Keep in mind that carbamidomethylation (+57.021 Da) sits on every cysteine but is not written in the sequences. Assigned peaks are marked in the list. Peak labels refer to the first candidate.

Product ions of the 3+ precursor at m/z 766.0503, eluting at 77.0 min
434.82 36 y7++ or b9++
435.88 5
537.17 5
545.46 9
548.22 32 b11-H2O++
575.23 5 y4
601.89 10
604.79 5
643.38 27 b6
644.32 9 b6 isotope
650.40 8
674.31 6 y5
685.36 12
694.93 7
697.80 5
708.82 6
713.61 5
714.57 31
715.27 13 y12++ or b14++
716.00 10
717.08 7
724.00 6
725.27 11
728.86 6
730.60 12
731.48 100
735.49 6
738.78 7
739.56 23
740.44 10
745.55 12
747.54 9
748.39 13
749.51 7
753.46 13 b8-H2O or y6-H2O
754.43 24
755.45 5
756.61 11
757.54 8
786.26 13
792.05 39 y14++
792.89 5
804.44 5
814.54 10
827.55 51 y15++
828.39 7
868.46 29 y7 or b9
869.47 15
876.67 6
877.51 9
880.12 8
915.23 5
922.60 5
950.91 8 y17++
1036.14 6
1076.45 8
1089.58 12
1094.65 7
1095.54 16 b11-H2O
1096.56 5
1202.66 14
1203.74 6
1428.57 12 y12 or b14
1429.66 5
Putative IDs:
* LSPVFVAGPNMDEAPPVWVDR, fairly confident, 90%
Mods: none
Chemical formula: C105H158N26O30S
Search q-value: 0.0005

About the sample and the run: The digestion used trypsin. Fragmentation type: CID. Fragment m/z values are accurate only to about 0.5.